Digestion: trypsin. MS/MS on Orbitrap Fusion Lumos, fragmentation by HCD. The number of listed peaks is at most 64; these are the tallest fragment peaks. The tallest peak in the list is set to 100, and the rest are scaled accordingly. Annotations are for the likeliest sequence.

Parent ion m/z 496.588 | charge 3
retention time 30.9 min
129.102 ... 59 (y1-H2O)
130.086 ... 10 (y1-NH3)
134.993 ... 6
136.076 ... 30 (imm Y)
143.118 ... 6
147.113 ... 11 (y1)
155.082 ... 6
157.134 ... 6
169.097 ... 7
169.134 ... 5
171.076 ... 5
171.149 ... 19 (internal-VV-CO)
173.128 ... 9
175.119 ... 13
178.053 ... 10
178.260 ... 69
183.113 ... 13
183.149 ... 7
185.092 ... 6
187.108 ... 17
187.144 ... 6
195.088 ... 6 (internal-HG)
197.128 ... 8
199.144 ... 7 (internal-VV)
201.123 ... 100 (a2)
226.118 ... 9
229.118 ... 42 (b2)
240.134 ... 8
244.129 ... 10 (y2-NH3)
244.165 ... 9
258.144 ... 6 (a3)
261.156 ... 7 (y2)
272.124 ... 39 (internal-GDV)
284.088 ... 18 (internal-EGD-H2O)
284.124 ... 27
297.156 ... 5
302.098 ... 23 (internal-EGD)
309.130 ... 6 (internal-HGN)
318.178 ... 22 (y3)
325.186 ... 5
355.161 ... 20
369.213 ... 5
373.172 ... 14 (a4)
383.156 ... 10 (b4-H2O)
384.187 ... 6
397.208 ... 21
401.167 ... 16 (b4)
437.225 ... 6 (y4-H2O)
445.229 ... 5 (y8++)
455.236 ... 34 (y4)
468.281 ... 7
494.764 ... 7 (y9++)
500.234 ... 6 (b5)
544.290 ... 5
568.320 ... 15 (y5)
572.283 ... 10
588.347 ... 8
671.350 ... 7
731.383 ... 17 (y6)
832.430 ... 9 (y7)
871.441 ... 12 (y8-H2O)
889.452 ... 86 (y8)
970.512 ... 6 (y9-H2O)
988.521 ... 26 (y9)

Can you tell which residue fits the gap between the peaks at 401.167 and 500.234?
The separation is 99.067, consistent with valine (V) at residue mass 99.068.

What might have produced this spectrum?
* VEGDVVGTYLHGNK | 0.99

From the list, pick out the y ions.
y1, y2, y3, y4, y5, y6, y7, y8 and y9.

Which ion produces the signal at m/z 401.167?
What appears at m/z 401.167 is b4, namely the first 4 residues (VEGD), charge 1+.

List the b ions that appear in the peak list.
b2, b4 and b5.